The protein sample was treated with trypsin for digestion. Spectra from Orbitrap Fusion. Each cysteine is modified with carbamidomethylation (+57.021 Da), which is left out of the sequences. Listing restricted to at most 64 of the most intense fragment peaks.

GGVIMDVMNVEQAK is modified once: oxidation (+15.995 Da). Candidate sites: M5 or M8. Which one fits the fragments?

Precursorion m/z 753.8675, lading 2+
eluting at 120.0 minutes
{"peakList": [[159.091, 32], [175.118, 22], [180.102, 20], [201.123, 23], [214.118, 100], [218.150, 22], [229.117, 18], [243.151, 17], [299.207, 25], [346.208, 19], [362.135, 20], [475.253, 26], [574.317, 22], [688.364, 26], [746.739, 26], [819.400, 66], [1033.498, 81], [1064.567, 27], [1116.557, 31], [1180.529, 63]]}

The modified residue is M5: GGVIM[+15.9949]DVMNVEQAK. The ions y7 at 819.400 and y9 at 1033.498 fit M5 and not M8.

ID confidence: confident
Identified fragments: 214.118 = b3 | 1033.498 = y9 | 819.400 = y7 | 1180.529 = y10 | 475.253 = y4 | 688.364 = y6 | 201.123 = y2-NH3 | 218.150 = y2 | 574.317 = y5 | 362.135 = internal M[+15.9949]DV | 346.208 = y3 | 229.117 = internal VE